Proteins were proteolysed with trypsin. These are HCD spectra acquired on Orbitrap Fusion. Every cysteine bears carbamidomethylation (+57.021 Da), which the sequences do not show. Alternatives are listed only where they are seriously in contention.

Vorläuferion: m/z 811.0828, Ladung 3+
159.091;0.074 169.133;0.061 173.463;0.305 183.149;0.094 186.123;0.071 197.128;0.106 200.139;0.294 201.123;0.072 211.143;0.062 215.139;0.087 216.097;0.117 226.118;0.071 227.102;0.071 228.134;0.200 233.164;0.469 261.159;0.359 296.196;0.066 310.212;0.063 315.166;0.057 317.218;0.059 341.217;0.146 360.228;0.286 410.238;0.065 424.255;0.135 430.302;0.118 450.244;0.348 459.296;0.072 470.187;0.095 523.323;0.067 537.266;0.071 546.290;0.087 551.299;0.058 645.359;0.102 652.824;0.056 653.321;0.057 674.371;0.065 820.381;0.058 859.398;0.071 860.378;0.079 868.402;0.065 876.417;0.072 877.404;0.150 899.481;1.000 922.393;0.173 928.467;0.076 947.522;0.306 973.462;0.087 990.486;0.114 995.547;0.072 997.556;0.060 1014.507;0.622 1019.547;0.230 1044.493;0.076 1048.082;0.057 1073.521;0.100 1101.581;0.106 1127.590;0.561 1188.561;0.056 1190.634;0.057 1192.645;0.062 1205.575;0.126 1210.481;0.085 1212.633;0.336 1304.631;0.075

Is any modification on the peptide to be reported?
No modification to report.

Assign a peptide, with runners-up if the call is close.
  FITDQNTGLTNVLDPQEDLGIK 0.99

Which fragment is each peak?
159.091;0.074 [none] 169.133;0.061 [none] 173.463;0.305 [none] 183.149;0.094 [none] 186.123;0.071 [none] 197.128;0.106 [int. IT-H2O] 200.139;0.294 [none] 201.123;0.072 [none] 211.143;0.062 [none] 215.139;0.087 [int. IT] 216.097;0.117 [int. NT] 226.118;0.071 [int. PQ] 227.102;0.071 [none] 228.134;0.200 [none] 233.164;0.469 [a2] 261.159;0.359 [b2] 296.196;0.066 [none] 310.212;0.063 [none] 315.166;0.057 [int. TNV] 317.218;0.059 [y3] 341.217;0.146 [none] 360.228;0.286 [none] 410.238;0.065 [none] 424.255;0.135 [none] 430.302;0.118 [y4] 450.244;0.348 [y8²⁺] 459.296;0.072 [none] 470.187;0.095 [int. DPQE] 523.323;0.067 [none] 537.266;0.071 [none] 546.290;0.087 [none] 551.299;0.058 [none] 645.359;0.102 [none] 652.824;0.056 [none] 653.321;0.057 [none] 674.371;0.065 [y6] 820.381;0.058 [b7] 859.398;0.071 [b8-H2O] 860.378;0.079 [b8-NH3] 868.402;0.065 [none] 876.417;0.072 [none] 877.404;0.150 [b8] 899.481;1.000 [y8] 922.393;0.173 [none] 928.467;0.076 [none] 947.522;0.306 [none] 973.462;0.087 [b9-NH3] 990.486;0.114 [b9] 995.547;0.072 [none] 997.556;0.060 [none] 1014.507;0.622 [y9] 1019.547;0.230 [none] 1044.493;0.076 [none] 1048.082;0.057 [none] 1073.521;0.100 [b10-H2O] 1101.581;0.106 [none] 1127.590;0.561 [y10] 1188.561;0.056 [none] 1190.634;0.057 [none] 1192.645;0.062 [none] 1205.575;0.126 [b11] 1210.481;0.085 [none] 1212.633;0.336 [none] 1304.631;0.075 [none]

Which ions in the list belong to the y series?
y3, y4, y6, y8, y9 and y10.

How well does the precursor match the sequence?
theoretical_mz=811.0832; error=-0.5 ppm.

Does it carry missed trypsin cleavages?
No missed sites.

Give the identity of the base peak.
m/z 899.481 is labelled y8, which refers to the last 8 residues (PQEDLGIK), charge 1+.